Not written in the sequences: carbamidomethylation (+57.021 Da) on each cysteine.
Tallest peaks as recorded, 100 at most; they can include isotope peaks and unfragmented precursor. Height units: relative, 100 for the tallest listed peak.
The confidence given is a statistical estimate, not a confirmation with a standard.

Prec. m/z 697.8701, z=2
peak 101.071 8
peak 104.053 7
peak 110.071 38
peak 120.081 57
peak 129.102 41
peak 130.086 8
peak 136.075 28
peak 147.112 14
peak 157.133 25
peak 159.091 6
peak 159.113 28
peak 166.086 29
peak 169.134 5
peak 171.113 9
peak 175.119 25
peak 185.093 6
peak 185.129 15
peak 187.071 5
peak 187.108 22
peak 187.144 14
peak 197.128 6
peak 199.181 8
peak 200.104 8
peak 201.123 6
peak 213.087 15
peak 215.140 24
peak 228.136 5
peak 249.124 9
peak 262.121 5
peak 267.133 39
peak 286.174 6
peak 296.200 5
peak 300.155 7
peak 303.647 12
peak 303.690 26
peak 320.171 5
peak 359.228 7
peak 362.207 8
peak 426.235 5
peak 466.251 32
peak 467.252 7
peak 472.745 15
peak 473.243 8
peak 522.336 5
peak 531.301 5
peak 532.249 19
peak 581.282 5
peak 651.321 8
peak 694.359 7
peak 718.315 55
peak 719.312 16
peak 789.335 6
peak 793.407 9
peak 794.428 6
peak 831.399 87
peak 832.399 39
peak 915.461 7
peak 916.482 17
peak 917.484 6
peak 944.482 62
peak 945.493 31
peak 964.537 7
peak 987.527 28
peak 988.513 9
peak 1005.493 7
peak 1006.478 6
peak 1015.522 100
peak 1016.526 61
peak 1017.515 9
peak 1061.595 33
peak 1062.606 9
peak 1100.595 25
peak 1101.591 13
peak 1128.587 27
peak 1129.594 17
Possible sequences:
  YRPDADILALTF (high)
Mass error: +1.1 ppm | Backbone bonds with an ion: 8 of 11 | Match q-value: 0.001 | Protein match: Pyruvate kinase (pyk, A0AAX1K3G1) | Location: 419-430 | Protein's organism: Streptococcus mutans | Precursor neutral mass: 1393.726 Da | Peptide ends: one end was not made by the enzyme
Assignments: imm. F 120.08 | imm. Y 136.08 | internal LA-CO 157.13 | y1 166.09 | internal PD-CO 185.09 | internal LA 185.13 | internal DA 187.07 | internal LT-CO 187.14 | internal LT-H2O 197.13 | internal PD 213.09 | internal LT 215.14 | y2-H2O 249.12 | y2 267.13 | internal ALT 286.17 | internal ADI 300.16 | b2 320.17 | y3-H2O 362.21 | b8^2 472.75 | b8^2+i 473.24 | b4 532.25 | b6 718.32 | b6+i 719.31 | b7 831.40 | b7+i 832.40 | a8 916.48 | a8+i 917.48 | b8 944.48 | b8+i 945.49 | a9 987.53 | b9 1015.52 | b9+i 1016.53

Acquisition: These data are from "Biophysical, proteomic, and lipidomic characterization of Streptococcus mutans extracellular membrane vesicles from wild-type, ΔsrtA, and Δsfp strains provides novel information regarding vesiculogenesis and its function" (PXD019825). The analysed material came from Streptococcus mutans serotype C. Sample details: material: cytoplasmic membrane; medium: Terleckyj defined medium; genotype: wild type. Protein digestion was performed with trypsin. Measurements were performed with Q Exactive HF as the instrument.